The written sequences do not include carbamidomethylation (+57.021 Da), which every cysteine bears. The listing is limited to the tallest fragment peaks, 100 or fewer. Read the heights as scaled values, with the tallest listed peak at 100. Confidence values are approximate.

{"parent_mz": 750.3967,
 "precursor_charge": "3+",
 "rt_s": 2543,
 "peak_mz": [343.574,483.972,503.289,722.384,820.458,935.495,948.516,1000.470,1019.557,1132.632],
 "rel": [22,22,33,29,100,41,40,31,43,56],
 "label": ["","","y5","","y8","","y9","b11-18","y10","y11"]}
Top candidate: DLAGDGTTTSVVLAQGFIAEGVK (possible, 60%)

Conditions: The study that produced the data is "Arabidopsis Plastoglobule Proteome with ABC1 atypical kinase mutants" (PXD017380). This sample is of Arabidopsis thaliana origin. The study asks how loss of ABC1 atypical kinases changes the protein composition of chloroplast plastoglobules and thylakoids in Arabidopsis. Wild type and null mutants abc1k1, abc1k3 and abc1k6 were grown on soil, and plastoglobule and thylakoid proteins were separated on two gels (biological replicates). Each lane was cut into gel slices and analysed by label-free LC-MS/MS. Recorded for this sample: strain: Col-0; time: 2.5 weeks growth; medium: soil, 16 hour photoperiod. Enzyme used for proteolysis: trypsin. For these measurements the instrument was Q Exactive.